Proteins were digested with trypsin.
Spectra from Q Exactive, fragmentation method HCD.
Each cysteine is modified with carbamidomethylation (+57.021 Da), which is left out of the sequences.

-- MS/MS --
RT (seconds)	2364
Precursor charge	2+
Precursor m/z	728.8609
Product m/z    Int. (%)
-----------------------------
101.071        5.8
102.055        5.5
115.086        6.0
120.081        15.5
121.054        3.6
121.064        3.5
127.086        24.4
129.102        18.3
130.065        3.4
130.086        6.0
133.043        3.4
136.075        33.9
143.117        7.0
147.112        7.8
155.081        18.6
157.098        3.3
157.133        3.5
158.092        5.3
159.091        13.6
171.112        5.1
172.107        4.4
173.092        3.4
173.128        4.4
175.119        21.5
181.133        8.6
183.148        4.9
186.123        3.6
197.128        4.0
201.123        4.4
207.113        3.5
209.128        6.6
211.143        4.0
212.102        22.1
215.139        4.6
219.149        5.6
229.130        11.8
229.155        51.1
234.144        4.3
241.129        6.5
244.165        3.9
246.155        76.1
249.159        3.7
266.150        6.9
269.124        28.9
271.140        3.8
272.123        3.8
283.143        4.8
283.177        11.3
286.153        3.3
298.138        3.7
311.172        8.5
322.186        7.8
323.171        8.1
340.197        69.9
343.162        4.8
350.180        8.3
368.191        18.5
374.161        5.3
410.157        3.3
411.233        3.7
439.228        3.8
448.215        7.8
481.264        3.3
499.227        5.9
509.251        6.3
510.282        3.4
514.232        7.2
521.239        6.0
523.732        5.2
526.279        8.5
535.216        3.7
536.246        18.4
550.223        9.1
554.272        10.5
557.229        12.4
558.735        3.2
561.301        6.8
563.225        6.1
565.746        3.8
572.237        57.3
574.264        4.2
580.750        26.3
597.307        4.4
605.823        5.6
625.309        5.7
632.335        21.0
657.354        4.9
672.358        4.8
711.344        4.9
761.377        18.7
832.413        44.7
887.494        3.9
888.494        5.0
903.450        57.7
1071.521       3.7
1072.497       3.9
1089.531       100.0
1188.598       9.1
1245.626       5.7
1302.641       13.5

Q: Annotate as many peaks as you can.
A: 175.119 = y1, 246.155 = y2, 448.215 = y4, 561.301 = y5, 1188.598 = y11, 1245.626 = y12, 1302.641 = y13, 155.081 = b2, 212.102 = b3, 269.124 = b4, 158.092 = y1-NH3, 229.130 = y2-NH3, 127.086 = a2, 241.129 = a4, 272.123 = internal-AAE, 102.055 = Imm-E, 159.091 = Imm-W

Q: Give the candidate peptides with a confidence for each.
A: GPGGAWAAEVISN[+0.9840]AR
Confidence in the match: almost certain